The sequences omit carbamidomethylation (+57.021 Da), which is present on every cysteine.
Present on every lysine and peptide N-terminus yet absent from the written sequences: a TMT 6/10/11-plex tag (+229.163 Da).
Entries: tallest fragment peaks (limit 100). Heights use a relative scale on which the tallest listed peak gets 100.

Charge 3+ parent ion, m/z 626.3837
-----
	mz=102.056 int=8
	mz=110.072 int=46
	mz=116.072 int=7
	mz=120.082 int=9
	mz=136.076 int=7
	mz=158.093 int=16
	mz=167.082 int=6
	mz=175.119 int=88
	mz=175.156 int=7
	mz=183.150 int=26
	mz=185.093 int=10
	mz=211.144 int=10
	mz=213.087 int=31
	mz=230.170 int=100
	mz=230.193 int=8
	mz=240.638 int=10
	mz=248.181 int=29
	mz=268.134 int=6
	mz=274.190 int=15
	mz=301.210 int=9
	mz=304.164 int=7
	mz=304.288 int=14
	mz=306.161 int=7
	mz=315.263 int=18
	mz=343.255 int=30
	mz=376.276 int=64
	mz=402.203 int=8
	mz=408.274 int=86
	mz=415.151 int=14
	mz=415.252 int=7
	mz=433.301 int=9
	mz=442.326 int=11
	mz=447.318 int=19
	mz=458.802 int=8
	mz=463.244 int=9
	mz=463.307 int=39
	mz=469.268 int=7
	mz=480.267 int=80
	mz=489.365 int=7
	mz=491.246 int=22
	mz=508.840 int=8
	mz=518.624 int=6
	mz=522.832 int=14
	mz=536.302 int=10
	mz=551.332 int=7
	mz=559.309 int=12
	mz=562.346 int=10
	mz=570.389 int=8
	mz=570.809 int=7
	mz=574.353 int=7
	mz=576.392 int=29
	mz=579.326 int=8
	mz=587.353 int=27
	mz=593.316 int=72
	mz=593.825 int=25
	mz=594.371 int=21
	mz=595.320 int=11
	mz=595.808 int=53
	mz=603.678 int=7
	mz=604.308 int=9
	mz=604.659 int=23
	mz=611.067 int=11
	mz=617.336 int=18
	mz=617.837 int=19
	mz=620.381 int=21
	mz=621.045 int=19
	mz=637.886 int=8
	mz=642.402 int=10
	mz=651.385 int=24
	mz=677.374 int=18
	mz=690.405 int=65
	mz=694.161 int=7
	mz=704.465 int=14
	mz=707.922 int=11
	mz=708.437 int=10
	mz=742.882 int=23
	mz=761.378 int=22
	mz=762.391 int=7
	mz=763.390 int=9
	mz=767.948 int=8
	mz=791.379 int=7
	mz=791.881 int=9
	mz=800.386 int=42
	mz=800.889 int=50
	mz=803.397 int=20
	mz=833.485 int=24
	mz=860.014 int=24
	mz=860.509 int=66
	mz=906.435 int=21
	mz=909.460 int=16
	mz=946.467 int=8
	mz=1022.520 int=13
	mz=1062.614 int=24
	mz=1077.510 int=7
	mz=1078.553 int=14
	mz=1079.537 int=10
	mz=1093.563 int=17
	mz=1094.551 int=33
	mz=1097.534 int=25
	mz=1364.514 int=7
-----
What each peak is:
- 376.276: y1
- 463.307: y2
- 576.392: y3
- 833.485: y5
- 1062.614: y7
- 767.948: y9^2
- 343.255: b1
- 408.274: b3^2
- 458.802: b4^2
- 522.832: b5^2
- 587.353: b6^2
- 651.385: b7^2
- 707.922: b8^2
- 315.263: a1
- 620.381: p-H2O^3
- 102.056: E immonium
- 230.170: intact tag
Sequence: LKDTQEQLSK
Estimated confidence: near certain
Lower-ranked matches: none found
Mods: only the fixed ones; Molecular formula: C74[13C]12H148N17[15N]3O25; Error: +2.9 ppm; Share of listed intensity explained: 26%; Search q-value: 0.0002; From protein: Rho-associated protein kinase 2 (Rock2, Q62868); Residues: 996-1005; Organism: Rattus norvegicus; Precursor neutral mass: 1876.129 Da

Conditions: Organism of origin: Rattus norvegicus. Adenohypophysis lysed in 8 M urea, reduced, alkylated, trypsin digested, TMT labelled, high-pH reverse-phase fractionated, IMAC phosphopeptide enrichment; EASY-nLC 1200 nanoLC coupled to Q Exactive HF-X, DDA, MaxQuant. Sample details: material: adenohypophysis; multiplexed conditions: negative control and GnRH (gonadorelin) treated. Cleavage enzyme: trypsin. Peptides were fragmented with HCD.